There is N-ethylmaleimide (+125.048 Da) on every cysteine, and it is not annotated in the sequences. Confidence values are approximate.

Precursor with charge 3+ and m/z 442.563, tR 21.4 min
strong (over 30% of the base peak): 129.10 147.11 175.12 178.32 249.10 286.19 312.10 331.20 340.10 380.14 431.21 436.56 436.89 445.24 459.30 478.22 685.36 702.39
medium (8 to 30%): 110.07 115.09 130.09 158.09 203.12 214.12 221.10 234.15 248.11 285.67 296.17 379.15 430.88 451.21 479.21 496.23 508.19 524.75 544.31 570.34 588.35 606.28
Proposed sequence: QHMVQNEGVRK
Confidence: 99%
Formula: C54H92N20O17S | Bonds covered: 5 of 10 | Protein's organism: Rhodotorula toruloides | Termini: one end was not made by the enzyme | Residues whose order the peaks leave open: Q1-V4, G8-R10
Fragment annotation:
mz,ion
147.11,y1 +K
459.30,y4 +GVR
588.35,y5 +E
702.39,y6 +N
496.23,b4
129.10,y1-H2O
130.09,y1-NH3
286.19,y2-NH3
570.34,y5-H2O
285.67,y5-H2O 2+
685.36,y6-NH3
248.11,b2-H2O
249.10,b2-NH3
379.15,b3-H2O
380.14,b3-NH3
478.22,b4-H2O
479.21,b4-NH3
606.28,b5-H2O
436.56,prec-H2O 3+
436.89,prec-NH3 3+
110.07,imm(H)

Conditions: The study covers Yarrowia lipolytica and Rhodotorula toruloides. Sample details: strain: IFO0880; material: cells; method: label-free data-dependent acquisition, Orbitrap Fusion Lumos. Digestion was done with trypsin. The technique used to fragment the peptides was HCD.